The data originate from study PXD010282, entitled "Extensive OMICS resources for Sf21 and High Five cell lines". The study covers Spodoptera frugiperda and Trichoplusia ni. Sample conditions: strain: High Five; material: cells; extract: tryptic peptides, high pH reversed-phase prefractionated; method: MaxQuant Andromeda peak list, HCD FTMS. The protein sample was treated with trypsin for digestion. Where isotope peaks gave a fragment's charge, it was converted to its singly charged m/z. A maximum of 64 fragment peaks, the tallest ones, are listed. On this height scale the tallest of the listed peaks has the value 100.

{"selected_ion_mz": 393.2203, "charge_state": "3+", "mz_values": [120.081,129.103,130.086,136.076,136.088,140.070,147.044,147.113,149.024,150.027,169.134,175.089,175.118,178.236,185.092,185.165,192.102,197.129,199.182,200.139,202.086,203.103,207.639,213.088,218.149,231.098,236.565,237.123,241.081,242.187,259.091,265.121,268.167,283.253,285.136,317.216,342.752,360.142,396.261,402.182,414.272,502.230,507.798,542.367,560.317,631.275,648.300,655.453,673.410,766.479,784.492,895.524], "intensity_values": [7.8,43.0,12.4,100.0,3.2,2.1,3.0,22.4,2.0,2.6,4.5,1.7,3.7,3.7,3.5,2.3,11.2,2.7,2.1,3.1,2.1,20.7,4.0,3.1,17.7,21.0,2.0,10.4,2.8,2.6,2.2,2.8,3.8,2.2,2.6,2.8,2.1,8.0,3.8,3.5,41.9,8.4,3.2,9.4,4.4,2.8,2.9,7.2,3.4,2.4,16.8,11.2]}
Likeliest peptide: YTEELKPVAK
Est. probability: 99%
Could also be: none
Modified residues: none; Calculated mass: 1176.6390 Da; Precursor error: +0.0 ppm; Matched intensity: 82%; Cleavages seen: 9 of 9; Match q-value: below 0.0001; Neutral mass: 1176.639 Da
Fragment assignments:
mz,ion
147.11,y1
218.15,y2
317.22,y3
414.27,y4
207.64,y4^2
542.37,y5
655.45,y6
784.49,y7
507.80,y9^2
265.12,b2
129.10,y1-H2O
130.09,y1-NH3
200.14,y2-H2O
396.26,y4-H2O
766.48,y7-H2O
895.52,y8-H2O
237.12,a2
169.13,int(PV-CO)
197.13,int(PV)
203.10,int(TE-CO)
213.09,int(TE-H2O)
231.10,int(TE)
241.08,int(EE-H2O)
242.19,int(LK)
259.09,int(EE)
268.17,int(PVA)
360.14,int(TEE)
136.08,Imm-Y